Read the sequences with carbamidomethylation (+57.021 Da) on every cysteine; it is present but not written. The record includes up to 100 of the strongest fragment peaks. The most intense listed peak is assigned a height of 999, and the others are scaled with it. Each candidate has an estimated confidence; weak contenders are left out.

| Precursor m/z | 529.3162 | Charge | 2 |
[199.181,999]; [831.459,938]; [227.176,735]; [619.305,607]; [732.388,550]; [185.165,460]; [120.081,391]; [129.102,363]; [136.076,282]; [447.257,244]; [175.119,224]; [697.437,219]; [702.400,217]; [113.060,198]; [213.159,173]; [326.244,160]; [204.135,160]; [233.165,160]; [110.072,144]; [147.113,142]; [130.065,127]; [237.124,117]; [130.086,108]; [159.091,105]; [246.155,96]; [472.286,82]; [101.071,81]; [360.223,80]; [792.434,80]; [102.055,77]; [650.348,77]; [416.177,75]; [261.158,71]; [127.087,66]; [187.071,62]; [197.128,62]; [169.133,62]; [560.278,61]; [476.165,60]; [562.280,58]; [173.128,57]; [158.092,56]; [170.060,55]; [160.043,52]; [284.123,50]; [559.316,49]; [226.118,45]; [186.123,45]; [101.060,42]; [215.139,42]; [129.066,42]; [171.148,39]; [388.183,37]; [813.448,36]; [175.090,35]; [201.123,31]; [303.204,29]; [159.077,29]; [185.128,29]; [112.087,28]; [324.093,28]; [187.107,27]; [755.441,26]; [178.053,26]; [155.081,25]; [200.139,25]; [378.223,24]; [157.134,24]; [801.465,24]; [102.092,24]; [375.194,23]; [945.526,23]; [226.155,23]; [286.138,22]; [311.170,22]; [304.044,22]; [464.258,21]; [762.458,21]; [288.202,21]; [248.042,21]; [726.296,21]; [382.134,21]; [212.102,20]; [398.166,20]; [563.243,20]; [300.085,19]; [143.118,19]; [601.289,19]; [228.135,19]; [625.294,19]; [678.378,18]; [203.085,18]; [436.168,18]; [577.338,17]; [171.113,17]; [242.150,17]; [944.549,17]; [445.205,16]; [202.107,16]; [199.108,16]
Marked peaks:
199.181 → a2
831.459 → y9
227.176 → b2
619.305 → y7
732.388 → y8
185.165 → int. IV-CO
129.102 → y1-H2O
447.257 → y5
213.159 → int. IV
326.244 → b3
204.135 → y2
147.113 → y1
130.086 → y1-NH3
360.223 → y4
562.280 → y6
186.123 → y2-H2O
813.448 → y9-H2O
303.204 → y3
187.107 → y2-NH3
286.138 → int. IGD
464.258 → y10-NH3++
143.118 → int. IG-CO
601.289 → y7-H2O
171.113 → int. IG
944.549 → y10
Proposed sequence: IIVIGDSGVGK (very strong)
Calculated mass: 1056.6179 Da
Mass error: -0.1 ppm
Explained intensity: 57%
Bond coverage: 10 of 10
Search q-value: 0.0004
Organism: Trypanosoma brucei
Neutral mass: 1056.618 Da
Order not shown by the fragments: none

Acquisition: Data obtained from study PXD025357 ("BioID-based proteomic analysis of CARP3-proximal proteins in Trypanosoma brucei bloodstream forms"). Material from Trypanosoma brucei was analysed. The sample: material: cells; time: bloodstream form. The sample was digested using trypsin. Note that the instrument was Q Exactive. Where isotope peaks gave a fragment's charge, it was converted to its singly charged m/z.